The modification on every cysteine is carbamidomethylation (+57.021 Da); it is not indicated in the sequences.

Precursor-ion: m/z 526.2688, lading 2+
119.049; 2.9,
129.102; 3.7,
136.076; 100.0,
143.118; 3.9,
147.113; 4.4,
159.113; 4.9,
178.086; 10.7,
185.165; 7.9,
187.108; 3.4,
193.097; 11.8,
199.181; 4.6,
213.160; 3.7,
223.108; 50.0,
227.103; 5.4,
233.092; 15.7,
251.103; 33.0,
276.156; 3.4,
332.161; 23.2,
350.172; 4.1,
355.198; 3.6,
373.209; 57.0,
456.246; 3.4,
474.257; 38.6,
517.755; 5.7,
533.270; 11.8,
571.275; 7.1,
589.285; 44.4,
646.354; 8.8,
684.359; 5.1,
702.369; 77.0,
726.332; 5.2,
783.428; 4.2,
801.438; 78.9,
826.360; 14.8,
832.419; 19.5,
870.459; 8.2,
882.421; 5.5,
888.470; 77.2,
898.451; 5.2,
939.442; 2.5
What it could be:
1. YSVIDTPEK [confident]
Elemental formula: C47H74N10O17; Mass error: -0.3 ppm; Explained intensity: 86%; Bond coverage: 8 of 8; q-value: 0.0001; Species: Ferrimicrobium acidiphilum; Order not shown by the fragments: none
Peaks accounted for:
119.049; 2.9 = unassigned,
129.102; 3.7 = y1-H2O,
136.076; 100.0 = immonium Y,
143.118; 3.9 = unassigned,
147.113; 4.4 = y1,
159.113; 4.9 = int SV-CO,
178.086; 10.7 = unassigned,
185.165; 7.9 = int VI-CO,
187.108; 3.4 = int SV,
193.097; 11.8 = unassigned,
199.181; 4.6 = unassigned,
213.160; 3.7 = int VI,
223.108; 50.0 = a2,
227.103; 5.4 = int PE,
233.092; 15.7 = b2-H2O,
251.103; 33.0 = b2,
276.156; 3.4 = y2,
332.161; 23.2 = b3-H2O,
350.172; 4.1 = b3,
355.198; 3.6 = y3-H2O,
373.209; 57.0 = y3,
456.246; 3.4 = y4-H2O,
474.257; 38.6 = y4,
517.755; 5.7 = p-NH3++,
533.270; 11.8 = unassigned,
571.275; 7.1 = y5-H2O,
589.285; 44.4 = y5,
646.354; 8.8 = unassigned,
684.359; 5.1 = y6-H2O,
702.369; 77.0 = y6,
726.332; 5.2 = unassigned,
783.428; 4.2 = y7-H2O,
801.438; 78.9 = y7,
826.360; 14.8 = unassigned,
832.419; 19.5 = unassigned,
870.459; 8.2 = y8-H2O,
882.421; 5.5 = unassigned,
888.470; 77.2 = y8,
898.451; 5.2 = unassigned,
939.442; 2.5 = unassigned

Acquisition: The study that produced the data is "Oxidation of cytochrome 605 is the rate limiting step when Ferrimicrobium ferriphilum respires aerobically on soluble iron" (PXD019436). In terms of species, the sample is from Ferrimicrobium acidiphilum DSM 19497. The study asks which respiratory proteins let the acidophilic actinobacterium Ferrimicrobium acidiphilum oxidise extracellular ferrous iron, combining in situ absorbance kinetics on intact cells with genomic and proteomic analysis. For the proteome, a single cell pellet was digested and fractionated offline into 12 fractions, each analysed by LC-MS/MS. Conditions of this sample: strain: DSM 19497; material: cells. Digestion was done with trypsin. Instrument: Orbitrap Fusion, HCD.